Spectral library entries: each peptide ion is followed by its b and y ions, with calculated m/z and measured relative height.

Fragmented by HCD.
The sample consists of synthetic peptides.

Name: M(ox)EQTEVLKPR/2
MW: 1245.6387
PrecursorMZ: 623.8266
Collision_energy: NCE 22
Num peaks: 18
175.119 4 y1
272.172 100 y2
277.085 27 b2
400.267 51 y3
405.144 32 b3
485.788 31 y8^2
506.192 11 b4
513.351 32 y4
550.309 6 y9^2
612.419 27 y5
635.234 17 b5
734.303 30 b6
741.462 23 y6
842.509 46 y7
847.387 35 b7
970.568 32 y8
975.482 17 b8
1099.611 3 y9

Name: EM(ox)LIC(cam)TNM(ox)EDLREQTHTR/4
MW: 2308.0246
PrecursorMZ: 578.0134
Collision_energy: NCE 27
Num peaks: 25
175.119 2 y1
277.085 11 b2
347.525 2 y8^3
390.169 9 b3
413.226 1 y3
428.881 1 y10^3
464.241 3 y7^2
477.893 7 y11^3
503.253 6 b4
514.273 1 y4
515.907 7 y12^3
520.783 28 y8^2
549.590 16 y13^3
578.297 100 y9^2
602.933 100 y14^3
640.628 28 y15^3
642.332 2 y5
642.818 26 y10^2
678.323 10 y16^3
716.336 31 y11^2
771.374 2 y6
773.357 22 y12^2
823.881 22 y13^2
878.375 2 b7
903.897 21 y14^2

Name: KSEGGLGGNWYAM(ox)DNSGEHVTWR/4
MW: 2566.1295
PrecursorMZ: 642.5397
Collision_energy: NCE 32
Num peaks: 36
173.092 4 b3^2
175.119 62 y1
216.134 4 b2
230.114 4 b5^2
315.166 6 b7^2
345.177 6 b3
349.690 15 y5^2
361.198 27 y2
402.198 2 b4
414.212 4 y6^2
442.722 8 y7^2
449.863 4 y11^3
459.220 10 b5
462.246 85 y3
473.542 8 y12^3
486.238 19 y8^2
493.738 19 b10^2
527.897 6 y13^3
543.260 35 y9^2
561.314 40 y4
572.304 21 b6
600.773 52 y10^2
629.325 12 b7
674.291 52 y11^2
686.347 17 b8
698.373 40 y5
709.810 100 y12^2
736.320 2 b21^3
791.341 35 y13^2
800.390 81 b9
827.416 10 y6
884.437 21 y7
971.469 17 y8
986.469 31 b10
1085.512 10 y9
1200.539 10 y10

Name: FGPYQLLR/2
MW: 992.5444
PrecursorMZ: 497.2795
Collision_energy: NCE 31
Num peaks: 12
175.119 8 y1
205.097 11 b2
288.203 7 y2
302.150 2 b3
346.708 2 y5^2
395.235 100 y6^2
401.287 14 y3
423.745 21 y7^2
529.346 35 y4
692.409 33 y5
789.462 30 y6
846.483 30 y7

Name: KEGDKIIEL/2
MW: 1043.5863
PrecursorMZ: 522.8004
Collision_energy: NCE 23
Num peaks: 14
132.102 11 y1
258.145 5 b2
261.145 25 y2
374.229 13 y3
392.732 13 b7^2
430.193 10 b4
457.253 100 b8^2
558.288 8 b5
615.408 6 y5
671.372 22 b6
784.456 71 b7
787.456 32 y7
913.499 13 b8
916.499 51 y8